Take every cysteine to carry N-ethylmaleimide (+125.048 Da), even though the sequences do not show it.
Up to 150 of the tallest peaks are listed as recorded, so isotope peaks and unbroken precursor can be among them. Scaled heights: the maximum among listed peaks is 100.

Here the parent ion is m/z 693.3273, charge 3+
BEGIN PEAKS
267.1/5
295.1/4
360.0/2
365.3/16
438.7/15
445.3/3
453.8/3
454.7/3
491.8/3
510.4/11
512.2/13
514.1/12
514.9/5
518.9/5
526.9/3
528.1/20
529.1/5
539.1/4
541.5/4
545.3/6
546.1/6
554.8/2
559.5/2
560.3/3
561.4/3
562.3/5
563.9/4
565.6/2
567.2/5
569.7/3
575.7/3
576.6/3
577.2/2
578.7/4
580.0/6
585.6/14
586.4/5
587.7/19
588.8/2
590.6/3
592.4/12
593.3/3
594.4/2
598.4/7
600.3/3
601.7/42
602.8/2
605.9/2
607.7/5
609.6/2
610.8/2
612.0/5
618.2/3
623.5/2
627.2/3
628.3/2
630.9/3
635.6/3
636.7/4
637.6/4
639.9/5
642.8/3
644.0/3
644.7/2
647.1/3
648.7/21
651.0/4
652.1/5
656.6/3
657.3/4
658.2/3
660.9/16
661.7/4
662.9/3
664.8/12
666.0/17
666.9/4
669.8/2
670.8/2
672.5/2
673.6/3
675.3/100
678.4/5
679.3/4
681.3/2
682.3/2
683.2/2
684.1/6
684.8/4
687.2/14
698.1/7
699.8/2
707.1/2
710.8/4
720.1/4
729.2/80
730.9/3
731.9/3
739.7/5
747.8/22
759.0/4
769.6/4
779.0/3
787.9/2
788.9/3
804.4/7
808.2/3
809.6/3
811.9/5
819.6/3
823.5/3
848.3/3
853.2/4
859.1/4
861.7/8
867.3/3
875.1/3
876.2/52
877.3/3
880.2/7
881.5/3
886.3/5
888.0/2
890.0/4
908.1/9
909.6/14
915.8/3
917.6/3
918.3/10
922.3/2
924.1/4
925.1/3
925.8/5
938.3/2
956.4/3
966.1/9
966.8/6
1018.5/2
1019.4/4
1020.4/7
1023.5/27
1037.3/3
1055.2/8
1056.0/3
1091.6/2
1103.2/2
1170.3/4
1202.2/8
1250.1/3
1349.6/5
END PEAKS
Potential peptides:
* ERDYGVGMFFFPQDELK (0.99)
Mods: none
Elemental formula: C96H136N22O28S
Precursor mass error: -0.7 ppm
Matched intensity: 45%
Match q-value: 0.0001
Fragment annotation: b11++ 675.3; y6 or y12++ 729.2; y7 876.2; b10++ 601.7; y8 1023.5; b9++ 528.1; b11-H2O++ 666.0; y6++ 365.3; y7++ 438.7; y9++ 585.6; prec-H2O+++ 687.2; b15++ 909.6; y8++ 512.2; b8 908.1; b16++ or y16-H2O++ 966.1; b9 1055.2; b10 1202.2; y9 1170.3; y7 iso1 877.3; b9 iso1 1056.0

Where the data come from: Cleaved with trypsin. Tandem mass spectra were obtained on Orbitrap Fusion Lumos by means of CID fragmentation. Fragment masses are of low resolution, good to about 0.5 m/z.